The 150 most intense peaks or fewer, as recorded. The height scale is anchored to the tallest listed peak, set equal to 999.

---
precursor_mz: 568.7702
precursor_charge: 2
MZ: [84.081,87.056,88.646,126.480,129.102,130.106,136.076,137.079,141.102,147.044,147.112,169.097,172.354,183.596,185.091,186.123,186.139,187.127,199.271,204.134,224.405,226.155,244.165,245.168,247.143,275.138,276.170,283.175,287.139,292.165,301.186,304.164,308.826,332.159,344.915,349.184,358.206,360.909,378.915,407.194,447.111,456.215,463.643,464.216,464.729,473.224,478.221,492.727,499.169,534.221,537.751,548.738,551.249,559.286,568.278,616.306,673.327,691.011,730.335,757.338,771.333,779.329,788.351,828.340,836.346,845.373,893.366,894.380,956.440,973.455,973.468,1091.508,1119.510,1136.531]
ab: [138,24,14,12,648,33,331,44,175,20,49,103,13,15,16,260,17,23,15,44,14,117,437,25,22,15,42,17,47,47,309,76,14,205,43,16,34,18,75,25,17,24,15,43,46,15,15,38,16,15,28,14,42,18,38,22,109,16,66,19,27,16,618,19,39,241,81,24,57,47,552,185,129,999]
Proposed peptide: YKD[Carbamidomethyl]NNSNPK
Certainty: leaning
Other contenders: YK[Carbamidomethyl]DNNSNPK - doubtful
Peaks accounted for for the leading candidate: 84.081 imm K-NH3, 87.056 imm N, 129.102 y1-H2O, 130.106 y1-H2O 13C, 136.076 imm Y, 137.079 imm Y 13C, 147.112 y1, 226.155 y2-H2O, 244.165 y2, 245.168 y2 13C, 275.138 b2-NH3, 292.165 b2, 358.206 y3, 464.216 b3, 559.286 y5, 673.327 y6, 779.329 b6, 828.340 y7-NH3, 845.373 y7, 893.366 b7, 956.440 y8-NH3, 973.468 y8, 1136.531 p

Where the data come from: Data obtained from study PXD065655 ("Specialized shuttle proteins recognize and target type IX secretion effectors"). Species sampled: Flavobacterium johnsoniae. Recorded for this sample: strain: CJ1827 (streptomycin-resistant derivative of ATCC 17061); material: cell lysate; medium: Casitone Yeast Extract (CYE); extract: anti-GFP co-immunoprecipitation after DSSO cross-linking. The protease here was trypsin. Acquired on Q Exactive Plus. Where isotope peaks gave a fragment's charge, it was converted to its singly charged m/z.